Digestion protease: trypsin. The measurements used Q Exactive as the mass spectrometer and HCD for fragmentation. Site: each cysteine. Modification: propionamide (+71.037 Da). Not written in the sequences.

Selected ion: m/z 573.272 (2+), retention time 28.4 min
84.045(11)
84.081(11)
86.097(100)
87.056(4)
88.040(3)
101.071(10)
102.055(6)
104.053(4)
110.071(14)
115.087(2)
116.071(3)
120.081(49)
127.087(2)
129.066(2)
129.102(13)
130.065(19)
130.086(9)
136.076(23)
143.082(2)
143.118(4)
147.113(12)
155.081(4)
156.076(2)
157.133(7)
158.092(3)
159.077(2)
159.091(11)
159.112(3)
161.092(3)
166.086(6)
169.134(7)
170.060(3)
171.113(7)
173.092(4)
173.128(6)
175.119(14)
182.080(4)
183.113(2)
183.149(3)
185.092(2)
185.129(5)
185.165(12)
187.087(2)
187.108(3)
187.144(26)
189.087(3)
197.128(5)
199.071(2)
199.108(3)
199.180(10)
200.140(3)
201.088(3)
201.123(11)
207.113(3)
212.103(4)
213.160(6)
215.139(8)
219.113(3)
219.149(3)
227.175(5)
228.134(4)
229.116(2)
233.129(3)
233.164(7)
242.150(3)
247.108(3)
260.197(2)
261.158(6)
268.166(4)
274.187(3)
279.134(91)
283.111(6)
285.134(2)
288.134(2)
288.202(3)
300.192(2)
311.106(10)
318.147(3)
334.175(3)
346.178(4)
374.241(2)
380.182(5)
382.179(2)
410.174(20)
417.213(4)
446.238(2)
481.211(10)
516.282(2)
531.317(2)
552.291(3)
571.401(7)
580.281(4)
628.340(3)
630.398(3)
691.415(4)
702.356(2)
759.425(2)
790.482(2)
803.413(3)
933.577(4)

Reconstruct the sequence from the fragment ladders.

Converting the precursor at m/z 573.272 (2+) to neutral mass gives 1144.529 Da.

Start at 19.018 (water plus a proton) and follow the y series from the C-terminus:
y1 182.080: +163.062 = Y
y2 279.134: +97.054 = P
y3 380.182: +101.048 = T
From the last y ion to the whole peptide (MH+): 765.35 = a gap that this step does not resolve

b series, N-terminal residue first, counted from a proton (1.007):
b2 311.106: +310.099 = a gap consistent with M(+15.99) + Y
b3 410.174: +99.068 = V
b4 481.211: +71.037 = A
b5 580.281: +99.070 = V

b 580.281 plus y 380.182 differs from the neutral mass plus two protons by 186.08 = W

Reading, N- to C-terminus: [gap 310.099]VAVWTPY (unresolved stretches are given as masses).

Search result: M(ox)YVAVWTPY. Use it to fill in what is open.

M(ox)Y weighs 310.099, for the gap of 310.099.
The peptide's calculated mass is 1144.526 Da.

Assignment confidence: confident, 99%
Matched peaks:
  104.05 imm. M
  136.08 imm. Y
  159.09 imm. W
  182.08 y1
  247.11 b2-64
  279.13 y2
  283.11 a2
  311.11 b2
  334.18 int YVA
  346.18 b3-64
  380.18 y3
  382.18 a3
  410.17 b3
  417.21 b4-64
  481.21 b4
  516.28 b5-64
  580.28 b5
  702.36 b6-64
  803.41 b7-64